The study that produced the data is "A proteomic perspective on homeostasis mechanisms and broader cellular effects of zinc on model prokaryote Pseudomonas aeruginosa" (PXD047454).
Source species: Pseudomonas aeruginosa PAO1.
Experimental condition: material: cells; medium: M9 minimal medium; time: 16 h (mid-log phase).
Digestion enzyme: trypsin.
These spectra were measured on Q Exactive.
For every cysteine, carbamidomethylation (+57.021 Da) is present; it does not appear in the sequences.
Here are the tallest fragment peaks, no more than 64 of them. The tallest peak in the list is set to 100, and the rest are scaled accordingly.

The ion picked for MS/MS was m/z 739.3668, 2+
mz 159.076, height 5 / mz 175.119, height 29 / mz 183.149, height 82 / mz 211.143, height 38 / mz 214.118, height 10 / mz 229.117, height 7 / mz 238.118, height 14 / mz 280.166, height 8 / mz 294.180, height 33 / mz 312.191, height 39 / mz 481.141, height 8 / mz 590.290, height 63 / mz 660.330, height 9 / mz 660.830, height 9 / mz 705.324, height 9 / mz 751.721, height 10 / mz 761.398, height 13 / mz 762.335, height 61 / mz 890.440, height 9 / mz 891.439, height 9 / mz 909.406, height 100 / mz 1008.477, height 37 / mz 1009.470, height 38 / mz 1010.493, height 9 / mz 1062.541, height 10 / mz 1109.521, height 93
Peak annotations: y1 = 175.119, y5 = 590.290, y6 = 705.324, y7 = 762.335, y8 = 909.406, y9 = 1008.477, y10 = 1109.521, y12^2+ = 660.330, b2 = 159.076, b3-18 = 238.118, internal-PI-28 = 183.149, internal-PI = 211.143, internal-TPI-18 = 294.180, internal-TPI = 312.191, y12^2+ isotope = 660.830
Candidate peptides:
#1 GTPITVFGDGEQTR: 0.99
Elemental formula: C63H100N18O23; Calculated mass: 1476.7209 Da; Precursor error: -1.2 ppm; Explained intensity: 83%; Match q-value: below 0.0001; Protein's organism: Pseudomonas aeruginosa; Neutral mass: 1476.719 Da; Residues the ladder does not order: G1-T2, P3-I4, G10-T13